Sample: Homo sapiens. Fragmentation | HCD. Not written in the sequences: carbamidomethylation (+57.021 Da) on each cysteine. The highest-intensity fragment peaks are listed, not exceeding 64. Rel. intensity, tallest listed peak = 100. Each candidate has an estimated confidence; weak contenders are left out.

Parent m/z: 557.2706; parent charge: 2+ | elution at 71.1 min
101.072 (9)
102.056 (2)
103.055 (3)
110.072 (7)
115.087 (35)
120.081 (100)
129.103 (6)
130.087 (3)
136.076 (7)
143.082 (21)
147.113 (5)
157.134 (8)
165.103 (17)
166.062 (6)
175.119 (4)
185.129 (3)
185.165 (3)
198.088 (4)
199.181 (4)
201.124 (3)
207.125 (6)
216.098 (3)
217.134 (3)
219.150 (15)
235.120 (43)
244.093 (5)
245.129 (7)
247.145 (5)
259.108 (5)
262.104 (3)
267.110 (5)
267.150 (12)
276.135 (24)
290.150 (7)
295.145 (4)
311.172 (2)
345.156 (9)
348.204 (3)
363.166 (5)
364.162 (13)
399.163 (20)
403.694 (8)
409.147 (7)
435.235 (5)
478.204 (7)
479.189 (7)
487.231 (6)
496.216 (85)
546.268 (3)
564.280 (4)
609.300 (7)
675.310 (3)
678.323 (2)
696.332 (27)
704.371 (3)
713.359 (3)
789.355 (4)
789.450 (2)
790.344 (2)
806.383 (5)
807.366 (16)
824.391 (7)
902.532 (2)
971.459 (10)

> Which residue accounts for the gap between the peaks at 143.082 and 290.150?
gap=147.068; residue=phenylalanine (F); residue mass=147.068

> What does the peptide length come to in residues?
9 amino acid residues.

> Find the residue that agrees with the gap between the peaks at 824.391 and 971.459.
The observed gap, 147.068, agrees with the residue mass of phenylalanine (F), 147.068.

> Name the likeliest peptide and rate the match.
(carb)-VFQSLPHEN
P(correct): 99%

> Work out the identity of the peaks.
mz,ion
262.104,y2
399.163,y3
496.216,y4
609.300,y5
696.332,y6
824.391,y7
971.459,y8
143.082,b1
290.150,b2
244.093,y2-18
478.204,y4-18
479.189,y4-17
678.323,y6-18
806.383,y7-18
807.366,y7-17
403.694,y7-18^2
487.231,b4-18
115.087,a1
198.088,QS-18 internal
201.124,SL internal
207.125,PH-28 internal
216.098,QS internal
235.120,PH internal
267.110,HE internal
276.135,FQ internal
345.156,FQS-18 internal
348.204,LPH internal
363.166,FQS internal
364.162,PHE internal
435.235,SLPH internal
101.072,Imm-Q
102.056,Imm-E
110.072,Imm-H
120.081,Imm-F

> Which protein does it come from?
Cystatin-B (CSTB, P04080), residues 69 to 77.

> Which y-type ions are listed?
y2, y3, y4, y5, y6, y7 and y8.

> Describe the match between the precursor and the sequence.
The computed m/z is 557.2698; the error is therefore +1.4 ppm.